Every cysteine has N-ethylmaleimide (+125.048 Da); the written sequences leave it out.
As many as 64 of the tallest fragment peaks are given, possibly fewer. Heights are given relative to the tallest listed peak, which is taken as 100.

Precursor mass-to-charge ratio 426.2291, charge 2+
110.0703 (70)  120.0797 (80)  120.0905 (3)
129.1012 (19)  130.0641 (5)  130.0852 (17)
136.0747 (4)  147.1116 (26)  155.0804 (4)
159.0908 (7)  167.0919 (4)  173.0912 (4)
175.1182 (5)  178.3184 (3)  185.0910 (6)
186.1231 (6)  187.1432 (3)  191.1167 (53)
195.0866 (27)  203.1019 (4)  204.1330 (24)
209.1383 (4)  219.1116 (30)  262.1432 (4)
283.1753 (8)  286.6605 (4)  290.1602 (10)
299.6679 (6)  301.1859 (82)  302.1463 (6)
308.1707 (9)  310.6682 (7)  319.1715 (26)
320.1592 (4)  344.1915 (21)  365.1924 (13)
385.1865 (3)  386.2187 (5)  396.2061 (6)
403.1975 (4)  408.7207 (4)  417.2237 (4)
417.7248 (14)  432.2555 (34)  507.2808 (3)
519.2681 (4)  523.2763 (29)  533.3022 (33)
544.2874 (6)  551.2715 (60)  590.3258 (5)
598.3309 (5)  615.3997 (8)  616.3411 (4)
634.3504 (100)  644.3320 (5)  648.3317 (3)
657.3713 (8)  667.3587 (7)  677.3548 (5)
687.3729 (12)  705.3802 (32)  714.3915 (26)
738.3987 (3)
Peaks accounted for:
| m/z | ion |
|---|---|
| 301.1859 | y(3) |
| 110.0703 | H immonium |
| 551.2715 | b(5) |
| 523.2763 | a(5) |
| 195.0866 | b(2) |
| 147.1116 | y(1) |
| 714.3915 | y(7) |
| 204.1330 | y(2) |
| 129.1012 | y(1)-H2O |
| 130.0852 | y(1)-NH3 |
| 365.1924 | b(4) |
| 290.1602 | b(3)-H2O |
| 308.1707 | b(3) |
| 283.1753 | y(3)-H2O |
| 657.3713 | y(6) |
| 159.0908 | W immonium |
| 544.2874 | y(5) |
| 186.1231 | y(2)-H2O |
| 417.2237 | parent-H2O(2+) |
| 167.0919 | a(2) |
Sequence: HGLGWPGK
ID confidence: 0.99
Calculated monoisotopic mass: 850.4450 Da; Precursor error: -1.6 ppm; Explained intensity: 44%; Bonds covered: 7 of 7; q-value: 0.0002; Order taken from the database: none

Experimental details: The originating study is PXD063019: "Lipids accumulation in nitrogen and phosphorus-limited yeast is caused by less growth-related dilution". Species in the dataset: Yarrowia lipolytica and Rhodotorula toruloides. Experimental condition: strain: IFO0880; material: cells; method: label-free data-dependent acquisition, Orbitrap Fusion Lumos. Digest: trypsin. Precursors were fragmented using HCD.